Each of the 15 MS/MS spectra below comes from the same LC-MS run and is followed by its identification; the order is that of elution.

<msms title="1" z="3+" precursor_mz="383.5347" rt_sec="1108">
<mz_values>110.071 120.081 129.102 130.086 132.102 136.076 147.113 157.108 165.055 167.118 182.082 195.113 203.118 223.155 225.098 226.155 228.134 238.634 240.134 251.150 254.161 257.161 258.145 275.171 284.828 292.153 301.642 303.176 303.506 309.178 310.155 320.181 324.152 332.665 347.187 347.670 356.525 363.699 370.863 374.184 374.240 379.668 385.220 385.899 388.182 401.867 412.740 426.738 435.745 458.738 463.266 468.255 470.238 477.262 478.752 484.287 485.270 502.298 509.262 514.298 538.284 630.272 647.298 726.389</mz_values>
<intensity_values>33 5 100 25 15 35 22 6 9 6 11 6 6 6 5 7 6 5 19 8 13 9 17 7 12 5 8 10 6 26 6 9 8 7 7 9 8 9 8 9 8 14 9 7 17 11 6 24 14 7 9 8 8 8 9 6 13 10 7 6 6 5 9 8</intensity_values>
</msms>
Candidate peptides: {"KM(+15.99)FSHQVQK": "99%"}
Protein: TRPM8 channel-associated factor 1 (TCAF1, Q9Y4C2)
Protein's organism: Homo sapiens
Identified fragments:
y1: 147.113
y2: 275.171
y3: 374.240
y4: 502.298
y5^2+: 320.181
y6: 726.389
y6^2+: 363.699
b5: 647.298
b5^2+: 324.152
b6^2+: 388.182
y1-18: 129.102
y1-17: 130.086
y2-18: 257.161
y2-17: 258.145
y4-18: 484.287
y4-17: 485.270
b5-17: 630.272
b6-17^2+: 379.668
imm(H): 110.071
imm(F): 120.081

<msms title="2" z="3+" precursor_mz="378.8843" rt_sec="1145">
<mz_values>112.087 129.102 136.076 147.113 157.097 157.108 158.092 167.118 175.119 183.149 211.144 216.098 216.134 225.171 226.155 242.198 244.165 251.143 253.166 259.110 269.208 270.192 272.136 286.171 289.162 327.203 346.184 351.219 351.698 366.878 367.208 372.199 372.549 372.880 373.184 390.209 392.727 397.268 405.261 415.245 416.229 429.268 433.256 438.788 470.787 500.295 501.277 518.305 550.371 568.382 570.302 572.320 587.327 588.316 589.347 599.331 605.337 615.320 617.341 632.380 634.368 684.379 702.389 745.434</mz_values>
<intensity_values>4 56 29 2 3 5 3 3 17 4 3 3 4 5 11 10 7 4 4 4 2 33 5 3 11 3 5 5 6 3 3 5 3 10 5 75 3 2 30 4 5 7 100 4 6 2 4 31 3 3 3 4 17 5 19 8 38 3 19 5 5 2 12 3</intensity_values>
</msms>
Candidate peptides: {"RIYPSKTNR": "99%"}
Protein: WAS/WASL-interacting protein family member 2 (WIPF2, Q8TF74)
Protein's organism: Homo sapiens
Identified fragments:
y1: 175.119
y2: 289.162
y3: 390.209
y4: 518.305
y5: 605.337
y6: 702.389
y6^2+: 351.698
b2: 270.192
b3: 433.256
b5: 617.341
b6: 745.434
y1-18: 157.108
y1-17: 158.092
y2-17: 272.136
y3-18: 372.199
y3-17: 373.184
y4-18: 500.295
y4-17: 501.277
y4-17^2+: 251.143
y5-18: 587.327
y5-17: 588.316
y6-18: 684.379
b2-17: 253.166
b3-18: 415.245
b3-17: 416.229
b5-18: 599.331
a2: 242.198
a3: 405.261
a5: 589.347
precursor-18^3+: 372.880
int TN: 216.098
int SK: 216.134
imm(R-17): 112.087
imm(Y): 136.076

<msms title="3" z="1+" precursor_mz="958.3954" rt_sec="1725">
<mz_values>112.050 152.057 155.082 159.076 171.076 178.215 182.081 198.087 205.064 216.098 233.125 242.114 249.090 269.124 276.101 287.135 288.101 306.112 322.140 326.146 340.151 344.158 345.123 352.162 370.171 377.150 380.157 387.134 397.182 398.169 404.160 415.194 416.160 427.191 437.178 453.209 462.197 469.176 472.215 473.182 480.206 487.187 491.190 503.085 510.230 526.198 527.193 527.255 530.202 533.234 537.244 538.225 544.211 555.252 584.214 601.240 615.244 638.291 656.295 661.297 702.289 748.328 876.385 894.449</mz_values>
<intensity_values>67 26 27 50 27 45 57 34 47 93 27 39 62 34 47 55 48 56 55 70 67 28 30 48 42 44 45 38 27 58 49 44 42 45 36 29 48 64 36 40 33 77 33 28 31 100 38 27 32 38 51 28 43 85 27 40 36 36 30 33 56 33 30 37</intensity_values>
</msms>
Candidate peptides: {"GASQAGM(+15.99)TGY": "99%"}
Identified fragments:
y1: 182.081
y3: 340.151
y4: 487.187
y5: 544.211
y6: 615.244
b3: 216.098
b4: 344.158
b5: 415.194
b6: 472.215
y3-18: 322.140
y4-18: 469.176
y5-64: 480.206
y5-18: 526.198
b5-18: 397.182
b5-17: 398.169
b7-64: 555.252
b7-18: 601.240
b8-18: 702.289
int ASQ-18: 269.124
int AGM(+15.99): 276.101
int ASQ: 287.135
int GM(+15.99)T-18: 288.101
int GM(+15.99)T: 306.112
int AGM(+15.99)T: 377.150
int QAGM(+15.99): 404.160

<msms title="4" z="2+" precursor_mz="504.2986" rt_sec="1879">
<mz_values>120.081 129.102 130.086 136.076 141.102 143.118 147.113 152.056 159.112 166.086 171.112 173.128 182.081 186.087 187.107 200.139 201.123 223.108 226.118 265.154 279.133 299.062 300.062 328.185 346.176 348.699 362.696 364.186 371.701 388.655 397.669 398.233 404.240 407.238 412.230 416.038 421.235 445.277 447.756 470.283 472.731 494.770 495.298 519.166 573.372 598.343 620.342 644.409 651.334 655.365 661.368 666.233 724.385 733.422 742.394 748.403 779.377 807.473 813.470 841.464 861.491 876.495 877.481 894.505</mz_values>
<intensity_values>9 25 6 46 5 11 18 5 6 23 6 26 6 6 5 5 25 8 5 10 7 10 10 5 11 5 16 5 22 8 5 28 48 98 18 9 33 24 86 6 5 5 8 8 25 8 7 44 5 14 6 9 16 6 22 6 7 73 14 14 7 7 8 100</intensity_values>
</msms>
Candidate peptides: {"ISYAKGLQK": "99%"}
Protein: Nostrin (NOSTRIN, Q8IVI9)
Protein's organism: Homo sapiens
Identified fragments:
y1: 147.113
y4: 445.277
y5: 573.372
y6: 644.409
y7: 807.473
y7^2+: 404.240
y8: 894.505
y8^2+: 447.756
b2: 201.123
b3: 364.186
b6: 620.342
b7: 733.422
b8: 861.491
y1-18: 129.102
y1-17: 130.086
y8-18: 876.495
y8-17: 877.481
b3-18: 346.176
a2: 173.128
precursor-18^2+: 495.298
int GL-28: 143.118
int GL: 171.112
int AK: 200.139
imm(Y): 136.076
Likely interfering peptide: GQRKGAGSVF/2 at m/z 503.78, with y1 166.086, b2 186.087, y2 265.154, b4 470.283, b6 598.343, b7 655.365, b8 742.394, b9 841.464

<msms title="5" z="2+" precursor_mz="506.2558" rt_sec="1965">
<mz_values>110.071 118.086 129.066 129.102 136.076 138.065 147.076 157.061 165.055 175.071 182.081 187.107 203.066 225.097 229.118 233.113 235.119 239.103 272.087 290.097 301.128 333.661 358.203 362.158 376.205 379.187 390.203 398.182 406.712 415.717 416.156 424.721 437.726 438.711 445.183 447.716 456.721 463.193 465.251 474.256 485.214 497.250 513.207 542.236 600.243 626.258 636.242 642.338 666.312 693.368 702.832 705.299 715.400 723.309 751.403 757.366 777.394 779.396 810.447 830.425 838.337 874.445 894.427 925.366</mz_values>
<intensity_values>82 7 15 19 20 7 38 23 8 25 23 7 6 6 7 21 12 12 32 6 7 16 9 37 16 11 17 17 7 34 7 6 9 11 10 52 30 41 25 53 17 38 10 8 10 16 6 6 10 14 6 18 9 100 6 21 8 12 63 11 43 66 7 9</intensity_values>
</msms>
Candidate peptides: {"HPRM(+15.99)GALDV": "99%"}
Protein: Formimidoyltransferase-cyclodeaminase (FTCD, O95954)
Protein's organism: Homo sapiens
Identified fragments:
y1: 118.086
y2: 233.113
y5: 474.256
y7: 777.394
y8: 874.445
y8^2+: 437.726
b2: 235.119
b6: 666.312
b6^2+: 333.661
b7: 779.396
b7^2+: 390.203
b8: 894.427
b8^2+: 447.716
y8-64: 810.447
b7-64: 715.400
b8-64: 830.425
b8-18^2+: 438.711
a7: 751.403
precursor-18^2+: 497.250
int PRM(+15.99)GAL: 642.338
imm(H): 110.071
Likely interfering peptide: SSDPYHSGY/2 at m/z 506.70, with b2 175.071, y1 182.081, y2 239.103, b3 290.097, y4 463.193, y5 626.258, y6 723.309, y7 838.337, y8 925.366

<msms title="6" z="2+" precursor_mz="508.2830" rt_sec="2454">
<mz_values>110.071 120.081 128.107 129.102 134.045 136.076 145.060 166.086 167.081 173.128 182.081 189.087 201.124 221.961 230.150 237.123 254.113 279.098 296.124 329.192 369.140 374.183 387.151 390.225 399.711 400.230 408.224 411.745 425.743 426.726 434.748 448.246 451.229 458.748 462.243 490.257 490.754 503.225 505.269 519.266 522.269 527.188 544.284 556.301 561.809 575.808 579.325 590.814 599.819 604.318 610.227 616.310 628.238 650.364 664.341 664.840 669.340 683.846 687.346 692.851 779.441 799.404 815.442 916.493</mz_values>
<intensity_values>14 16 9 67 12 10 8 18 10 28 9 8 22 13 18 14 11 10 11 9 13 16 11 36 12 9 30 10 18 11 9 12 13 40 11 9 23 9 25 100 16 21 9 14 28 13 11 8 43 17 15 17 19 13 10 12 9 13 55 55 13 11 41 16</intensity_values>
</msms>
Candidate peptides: {"VTKALEHAF": "99%"}
Protein: Cytoplasmic dynein 1 heavy chain 1 (DYNC1H1, Q14204)
Protein's organism: Homo sapiens
Identified fragments:
y1: 166.086
y2: 237.123
y3: 374.183
y4: 503.225
y5: 616.310
y6: 687.346
y7: 815.442
y7^2+: 408.224
y8: 916.493
y8^2+: 458.748
b2: 201.124
b7: 779.441
b7^2+: 390.225
b8^2+: 425.743
y6-18: 669.340
y7-17^2+: 399.711
a2: 173.128
int ALEH: 451.229
imm(H): 110.071
imm(F): 120.081

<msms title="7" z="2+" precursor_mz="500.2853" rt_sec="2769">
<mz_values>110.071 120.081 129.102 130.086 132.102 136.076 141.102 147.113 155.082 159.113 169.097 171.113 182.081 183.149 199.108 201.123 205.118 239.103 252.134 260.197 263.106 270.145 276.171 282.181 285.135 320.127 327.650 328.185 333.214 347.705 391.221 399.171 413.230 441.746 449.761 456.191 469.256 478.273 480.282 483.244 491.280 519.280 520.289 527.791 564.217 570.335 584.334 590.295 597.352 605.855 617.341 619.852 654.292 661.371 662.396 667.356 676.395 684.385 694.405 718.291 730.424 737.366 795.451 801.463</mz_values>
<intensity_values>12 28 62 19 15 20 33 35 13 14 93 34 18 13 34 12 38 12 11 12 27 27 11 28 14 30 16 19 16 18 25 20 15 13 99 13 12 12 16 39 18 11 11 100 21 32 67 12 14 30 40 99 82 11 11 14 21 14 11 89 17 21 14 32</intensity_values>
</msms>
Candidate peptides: {"TPALHFKSV": "99%"}
Protein: Apolipoprotein B-100 (APOB, P04114)
Protein's organism: Homo sapiens
Identified fragments:
y2: 205.118
y3: 333.214
y4: 480.282
y5: 617.341
y6: 730.424
y7: 801.463
y8^2+: 449.761
b2: 199.108
b3: 270.145
b5: 520.289
b6: 667.356
b7: 795.451
b8^2+: 441.746
b3-18: 252.134
a2: 171.113
precursor-18^2+: 491.280
int PAL: 282.181
int HFK: 413.230
int ALHF: 469.256
int PALHFK: 694.405
imm(H): 110.071
imm(F): 120.081

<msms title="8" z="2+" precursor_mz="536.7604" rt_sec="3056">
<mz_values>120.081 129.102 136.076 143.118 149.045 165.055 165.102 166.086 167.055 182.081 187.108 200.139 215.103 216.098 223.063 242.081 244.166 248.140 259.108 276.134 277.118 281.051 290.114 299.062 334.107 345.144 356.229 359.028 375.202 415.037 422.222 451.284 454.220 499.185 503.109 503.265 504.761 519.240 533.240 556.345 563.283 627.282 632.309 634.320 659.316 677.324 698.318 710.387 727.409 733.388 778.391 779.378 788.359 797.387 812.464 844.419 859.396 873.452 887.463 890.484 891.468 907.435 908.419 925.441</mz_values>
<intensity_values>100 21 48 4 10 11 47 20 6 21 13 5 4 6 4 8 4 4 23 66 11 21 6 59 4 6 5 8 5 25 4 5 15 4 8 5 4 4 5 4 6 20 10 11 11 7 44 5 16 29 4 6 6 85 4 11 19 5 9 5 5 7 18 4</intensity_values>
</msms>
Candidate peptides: {"FQVAKGM(+15.99)EF": "99%"}
Protein: Vascular endothelial growth factor receptor 2 (KDR, P35968)
Protein's organism: Homo sapiens
Identified fragments:
y1: 166.086
y4: 499.185
y5: 627.282
y6: 698.318
y7: 797.387
y8: 925.441
b2: 276.134
b3: 375.202
b7: 778.391
b8: 907.435
b8^2+: 454.220
y2-18: 277.118
y5-64: 563.283
y6-64: 634.320
y7-64: 733.388
y7-18: 779.378
y8-17: 908.419
b2-17: 259.108
a2: 248.140
precursor-64^2+: 504.761
int AK: 200.139
int GM(+15.99)E: 334.107
int VAKG: 356.229
imm(F): 120.081

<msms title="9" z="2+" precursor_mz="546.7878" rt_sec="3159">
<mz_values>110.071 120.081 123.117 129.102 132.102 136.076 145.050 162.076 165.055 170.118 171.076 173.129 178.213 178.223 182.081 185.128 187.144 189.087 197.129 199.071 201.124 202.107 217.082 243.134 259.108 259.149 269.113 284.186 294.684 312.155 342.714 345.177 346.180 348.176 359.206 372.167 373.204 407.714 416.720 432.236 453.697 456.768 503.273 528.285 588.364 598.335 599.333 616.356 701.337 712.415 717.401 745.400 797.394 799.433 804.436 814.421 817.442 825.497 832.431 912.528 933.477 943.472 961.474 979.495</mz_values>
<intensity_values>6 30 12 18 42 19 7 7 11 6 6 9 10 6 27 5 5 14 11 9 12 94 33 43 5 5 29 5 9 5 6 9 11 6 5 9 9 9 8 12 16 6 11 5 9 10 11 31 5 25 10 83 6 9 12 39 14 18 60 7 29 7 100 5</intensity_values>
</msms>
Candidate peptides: {"FQRALESEL": "99%"}
Protein: Pre-B-cell leukemia transcription factor-interacting protein 1 (PBXIP1, Q96AQ6)
Protein's organism: Homo sapiens
Identified fragments:
y1: 132.102
y3: 348.176
y7: 817.442
b3: 432.236
b4: 503.273
b5: 616.356
b6: 745.400
b6^2+: 373.204
b7: 832.431
b7^2+: 416.720
b8: 961.474
y2-18: 243.134
y7-18: 799.433
b2-17: 259.108
b5-17: 599.333
b7-18: 814.421
b7-18^2+: 407.714
b8-18: 943.472
a5: 588.364
a6: 717.401
a7: 804.436
a8: 933.477
int AL: 185.128
int ES-28: 189.087
int ES-18: 199.071
int ES: 217.082
imm(F): 120.081

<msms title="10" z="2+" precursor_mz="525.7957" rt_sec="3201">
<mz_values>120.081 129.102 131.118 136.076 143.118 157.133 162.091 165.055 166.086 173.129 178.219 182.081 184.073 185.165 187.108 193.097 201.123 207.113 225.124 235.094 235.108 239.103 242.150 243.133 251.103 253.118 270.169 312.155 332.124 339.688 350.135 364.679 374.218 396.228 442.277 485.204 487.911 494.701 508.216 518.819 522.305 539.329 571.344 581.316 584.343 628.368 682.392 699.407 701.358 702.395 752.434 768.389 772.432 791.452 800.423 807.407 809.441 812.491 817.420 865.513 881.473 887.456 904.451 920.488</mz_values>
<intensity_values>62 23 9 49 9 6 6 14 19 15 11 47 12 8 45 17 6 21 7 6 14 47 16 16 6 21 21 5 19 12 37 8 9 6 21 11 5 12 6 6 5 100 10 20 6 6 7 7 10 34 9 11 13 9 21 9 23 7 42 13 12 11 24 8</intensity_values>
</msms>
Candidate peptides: {"LQKIESLGY": "95%"}
Protein: UDP-N-acetylglucosamine transferase subunit ALG13 (ALG13, Q9NP73)
Protein's organism: Homo sapiens
Identified fragments:
y1: 182.081
y2: 239.103
y7: 809.441
b2: 242.150
b6: 699.407
b7: 812.491
b2-17: 225.124
imm(Y): 136.076

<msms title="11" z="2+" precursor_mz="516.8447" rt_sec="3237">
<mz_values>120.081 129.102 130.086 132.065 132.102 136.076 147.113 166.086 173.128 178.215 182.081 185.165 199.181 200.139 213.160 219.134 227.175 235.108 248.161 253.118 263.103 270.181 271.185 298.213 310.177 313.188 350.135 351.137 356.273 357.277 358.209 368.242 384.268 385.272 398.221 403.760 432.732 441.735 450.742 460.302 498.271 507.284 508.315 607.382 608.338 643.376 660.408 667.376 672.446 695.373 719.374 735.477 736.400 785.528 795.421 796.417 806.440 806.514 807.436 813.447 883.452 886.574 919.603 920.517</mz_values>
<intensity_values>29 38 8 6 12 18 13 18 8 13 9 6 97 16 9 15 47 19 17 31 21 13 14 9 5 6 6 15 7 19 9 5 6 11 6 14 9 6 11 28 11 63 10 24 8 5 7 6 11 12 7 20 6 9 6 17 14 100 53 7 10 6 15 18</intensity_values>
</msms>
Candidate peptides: {"LLAKVFITK": "99%"}
Protein: Non-homologous end-joining factor 1 (NHEJ1, Q9H9Q4)
Protein's organism: Homo sapiens
Identified fragments:
y1: 147.113
y2: 248.161
y4: 508.315
y5: 607.382
y6: 735.477
y6^2+: 368.242
y7: 806.514
y7^2+: 403.760
y8: 919.603
y8^2+: 460.302
b2: 227.175
b3: 298.213
b6: 672.446
b7: 785.528
b8: 886.574
y1-18: 129.102
y1-17: 130.086
a2: 199.181
int AK: 200.139
imm(F): 120.081
Likely interfering peptide: ILAQLNAKY/2 at m/z 517.31, with y1 182.081, y2 310.177, y5 608.338, y6 736.400, y7 807.436, y8 920.517

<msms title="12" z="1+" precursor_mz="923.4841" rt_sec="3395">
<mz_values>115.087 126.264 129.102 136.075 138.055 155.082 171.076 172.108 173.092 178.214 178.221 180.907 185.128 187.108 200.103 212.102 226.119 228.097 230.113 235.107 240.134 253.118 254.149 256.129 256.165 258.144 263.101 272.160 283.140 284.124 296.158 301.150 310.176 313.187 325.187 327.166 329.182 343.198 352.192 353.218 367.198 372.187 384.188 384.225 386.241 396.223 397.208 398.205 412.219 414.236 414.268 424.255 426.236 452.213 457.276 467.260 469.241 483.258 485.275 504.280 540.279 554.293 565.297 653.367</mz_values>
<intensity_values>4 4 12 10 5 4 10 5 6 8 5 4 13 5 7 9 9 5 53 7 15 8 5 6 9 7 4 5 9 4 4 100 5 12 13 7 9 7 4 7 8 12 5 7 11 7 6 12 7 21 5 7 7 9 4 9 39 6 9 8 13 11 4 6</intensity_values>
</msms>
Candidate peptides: {"TQALASVAY": "99%"}
Protein: ABI gene family member 3 (ABI3, Q9P2A4)
Protein's organism: Homo sapiens
Identified fragments:
y2: 253.118
y3: 352.192
b2: 230.113
b3: 301.150
b4: 414.236
b5: 485.275
y2-18: 235.107
b4-18: 396.223
b4-17: 397.208
b5-18: 467.260
b6-18: 554.293
b7-18: 653.367
a4: 386.241
a5: 457.276
int ASV-18: 240.134
int LAS-18: 254.149
int ALA: 256.165
int ASV: 258.144
int LAS: 272.160
int QAL: 313.187
int ASVA: 329.182
int ALAS: 343.198
int QALA: 384.225
imm(Y): 136.075

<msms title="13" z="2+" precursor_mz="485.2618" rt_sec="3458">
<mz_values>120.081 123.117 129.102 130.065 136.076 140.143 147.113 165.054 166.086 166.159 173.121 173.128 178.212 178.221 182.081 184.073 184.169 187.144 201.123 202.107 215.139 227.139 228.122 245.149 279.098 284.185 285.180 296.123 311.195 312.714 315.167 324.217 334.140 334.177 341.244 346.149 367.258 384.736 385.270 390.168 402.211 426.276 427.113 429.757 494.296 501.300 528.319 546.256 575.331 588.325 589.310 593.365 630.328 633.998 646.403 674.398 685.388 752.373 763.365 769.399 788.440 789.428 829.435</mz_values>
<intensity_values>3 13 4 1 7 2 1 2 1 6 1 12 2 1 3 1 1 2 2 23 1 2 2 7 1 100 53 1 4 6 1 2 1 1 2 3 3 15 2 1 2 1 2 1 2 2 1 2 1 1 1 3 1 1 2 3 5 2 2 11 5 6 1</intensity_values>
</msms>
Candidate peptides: {"SIFRAVNY": "90%"}
Protein: Prostaglandin reductase 3 (PTGR3, Q8N4Q0)
Protein's organism: Homo sapiens
Identified fragments:
y1: 182.081
y2: 296.123
y6: 769.399
b2: 201.123
b5: 575.331
b6: 674.398
b7: 788.440
y2-17: 279.098
y6-17: 752.373
a2: 173.128
a6: 646.403
imm(F): 120.081
imm(Y): 136.076

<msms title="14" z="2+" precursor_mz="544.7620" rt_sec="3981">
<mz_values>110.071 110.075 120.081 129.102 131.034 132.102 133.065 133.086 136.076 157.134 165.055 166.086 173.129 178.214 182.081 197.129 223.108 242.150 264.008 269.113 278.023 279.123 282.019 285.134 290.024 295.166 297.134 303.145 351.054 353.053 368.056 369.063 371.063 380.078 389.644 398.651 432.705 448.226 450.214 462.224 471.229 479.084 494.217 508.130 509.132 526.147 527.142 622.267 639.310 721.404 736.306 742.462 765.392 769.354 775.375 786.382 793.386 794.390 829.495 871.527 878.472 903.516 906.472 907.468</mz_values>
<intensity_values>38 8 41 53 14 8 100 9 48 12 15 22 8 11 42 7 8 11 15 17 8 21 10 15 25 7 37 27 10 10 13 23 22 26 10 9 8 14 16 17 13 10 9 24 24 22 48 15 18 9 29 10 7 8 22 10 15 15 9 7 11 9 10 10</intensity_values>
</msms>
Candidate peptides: {"(-17.03)-QLKNGDFHF": "99%"}
Protein: Sodium/hydrogen exchanger 9 (SLC9A9, Q8IVB4)
Protein's organism: Homo sapiens
Identified fragments:
y1: 166.086
y2: 303.145
y3: 450.214
y5: 622.267
y6: 736.306
y7^2+: 432.705
b6: 639.310
b7: 786.382
b8^2+: 462.224
y2-18: 285.134
b7-17: 769.354
a2: 197.129
imm(H): 110.071
imm(F): 120.081

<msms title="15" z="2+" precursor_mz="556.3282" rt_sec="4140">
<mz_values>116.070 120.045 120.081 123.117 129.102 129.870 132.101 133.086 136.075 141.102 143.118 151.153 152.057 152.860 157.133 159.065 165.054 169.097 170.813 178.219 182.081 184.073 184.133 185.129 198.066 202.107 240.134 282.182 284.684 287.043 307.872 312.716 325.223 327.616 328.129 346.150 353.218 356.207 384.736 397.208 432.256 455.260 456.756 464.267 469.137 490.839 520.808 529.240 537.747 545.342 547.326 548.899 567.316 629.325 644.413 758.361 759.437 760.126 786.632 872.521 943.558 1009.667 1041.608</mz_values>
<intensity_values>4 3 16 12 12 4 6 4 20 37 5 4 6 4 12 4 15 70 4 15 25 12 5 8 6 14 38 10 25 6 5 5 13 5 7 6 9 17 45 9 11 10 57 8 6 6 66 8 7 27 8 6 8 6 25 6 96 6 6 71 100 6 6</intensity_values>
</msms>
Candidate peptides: {"APALDVIRGSL": "99%"}
Protein: Endothelial cell-selective adhesion molecule (ESAM, Q96AP7)
Protein's organism: Homo sapiens
Identified fragments:
y1: 132.101
y4: 432.256
y5: 545.342
y6: 644.413
y7: 759.437
y8: 872.521
y9: 943.558
y10^2+: 520.808
b2: 169.097
b3: 240.134
b4: 353.218
b6: 567.316
a2: 141.102
a4: 325.223
precursor-18^2+: 547.326
int AL-28: 157.133
int AL: 185.129
int PAL: 282.182
int PALD: 397.208

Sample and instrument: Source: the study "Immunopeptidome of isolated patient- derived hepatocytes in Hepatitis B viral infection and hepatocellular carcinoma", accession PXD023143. Origin (species): Homo sapiens. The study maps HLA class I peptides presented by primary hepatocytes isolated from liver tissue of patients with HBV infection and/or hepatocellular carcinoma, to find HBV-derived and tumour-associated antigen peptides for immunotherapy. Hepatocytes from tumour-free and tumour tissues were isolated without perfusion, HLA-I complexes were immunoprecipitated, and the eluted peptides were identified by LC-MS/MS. Sample details: extract: HLA-I bound peptides (immunoprecipitation). The peptides went into the measurement without being digested by a protease. Mass spectrometer: Orbitrap Fusion Lumos. Fragmentation method: HCD.